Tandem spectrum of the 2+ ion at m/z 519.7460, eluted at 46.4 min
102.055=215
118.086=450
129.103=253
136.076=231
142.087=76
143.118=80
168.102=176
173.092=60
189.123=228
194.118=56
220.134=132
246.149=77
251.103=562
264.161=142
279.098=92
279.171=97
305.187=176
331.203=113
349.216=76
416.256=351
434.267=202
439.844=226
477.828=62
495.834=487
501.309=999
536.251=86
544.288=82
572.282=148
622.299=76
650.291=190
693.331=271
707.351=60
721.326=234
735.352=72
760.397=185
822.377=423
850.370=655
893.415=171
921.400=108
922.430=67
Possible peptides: {"DYTRNAEAV": "99%"}
Molecular formula: C43H67N13O17; Explained intensity: 49%; Bond coverage: 6 of 8; Taxon: Homo sapiens
Identified fragments: 118.086 [y1], 189.123 [y2], 760.397 [y7], 279.098 [b2], 536.251 [b4], 650.291 [b5], 721.326 [b6], 850.370 [b7], 921.400 [b8], 251.103 [a2], 622.299 [a5], 693.331 [a6], 822.377 [a7], 893.415 [a8], 102.055 [imm. E], 136.076 [imm. Y]

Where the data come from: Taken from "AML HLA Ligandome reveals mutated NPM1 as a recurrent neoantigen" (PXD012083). The sample originates from Homo sapiens. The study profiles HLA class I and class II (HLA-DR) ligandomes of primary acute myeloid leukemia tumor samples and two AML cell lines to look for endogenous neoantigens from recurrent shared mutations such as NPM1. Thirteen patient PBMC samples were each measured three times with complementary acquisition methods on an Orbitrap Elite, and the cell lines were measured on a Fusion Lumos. Recorded for this sample: material: peripheral blood mononuclear cells; clinical group: acute myeloid leukemia; extract: HLA-bound peptides (immunoprecipitation). Digestion protocol: none (no protease). Precursor fragmentation: HCD.